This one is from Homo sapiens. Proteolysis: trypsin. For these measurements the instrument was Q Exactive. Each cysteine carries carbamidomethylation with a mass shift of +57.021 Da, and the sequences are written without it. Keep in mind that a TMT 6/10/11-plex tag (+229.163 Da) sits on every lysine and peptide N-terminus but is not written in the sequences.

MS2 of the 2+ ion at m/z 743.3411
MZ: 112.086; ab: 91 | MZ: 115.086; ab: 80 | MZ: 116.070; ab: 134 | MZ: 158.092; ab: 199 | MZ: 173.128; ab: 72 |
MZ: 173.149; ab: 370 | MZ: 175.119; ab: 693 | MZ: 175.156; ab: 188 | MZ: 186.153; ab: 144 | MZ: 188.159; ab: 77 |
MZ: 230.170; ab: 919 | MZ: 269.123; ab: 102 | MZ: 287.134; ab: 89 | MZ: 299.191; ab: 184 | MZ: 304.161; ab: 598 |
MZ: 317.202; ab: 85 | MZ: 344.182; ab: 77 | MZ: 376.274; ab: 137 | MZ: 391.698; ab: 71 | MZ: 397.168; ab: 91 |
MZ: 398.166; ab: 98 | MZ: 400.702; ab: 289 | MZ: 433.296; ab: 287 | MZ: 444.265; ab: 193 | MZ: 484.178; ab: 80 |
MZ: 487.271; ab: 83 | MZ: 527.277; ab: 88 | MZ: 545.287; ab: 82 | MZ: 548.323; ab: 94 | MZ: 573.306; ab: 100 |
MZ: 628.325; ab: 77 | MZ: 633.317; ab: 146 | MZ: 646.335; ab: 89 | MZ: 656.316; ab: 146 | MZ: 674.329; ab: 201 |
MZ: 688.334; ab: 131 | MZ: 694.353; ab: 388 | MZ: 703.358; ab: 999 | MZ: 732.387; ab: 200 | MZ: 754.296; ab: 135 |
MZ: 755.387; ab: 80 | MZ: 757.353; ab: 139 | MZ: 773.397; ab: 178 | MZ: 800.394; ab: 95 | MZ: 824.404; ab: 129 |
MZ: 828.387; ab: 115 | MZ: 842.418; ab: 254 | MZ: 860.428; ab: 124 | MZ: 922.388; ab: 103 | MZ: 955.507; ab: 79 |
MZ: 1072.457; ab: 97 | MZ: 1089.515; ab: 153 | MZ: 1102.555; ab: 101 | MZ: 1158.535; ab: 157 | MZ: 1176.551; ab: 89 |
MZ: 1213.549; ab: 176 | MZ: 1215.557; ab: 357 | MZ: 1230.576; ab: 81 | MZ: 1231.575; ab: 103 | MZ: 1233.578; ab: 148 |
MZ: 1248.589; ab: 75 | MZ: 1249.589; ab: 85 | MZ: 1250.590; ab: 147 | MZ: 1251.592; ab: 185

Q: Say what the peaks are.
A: 175.119 y1 | 304.161 y2 | 633.317 y5 | 732.387 y6 | 1089.515 y10 | 397.168 b1 | 754.296 b5 | 158.092 y1-NH3 | 287.134 y2-NH3 | 527.277 b4-H3PO4 | 656.316 b5-H3PO4 | 755.387 b6-H3PO4 | 842.418 b7-H3PO4 | 922.388 b7-H2O | 955.507 b8-H3PO4 | 694.353 prec-H3PO4++ | 112.086 imm R-NH3 | 230.170 tag ion

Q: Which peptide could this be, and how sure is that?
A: S(ph)GGNEVSIEER
How sure: 99%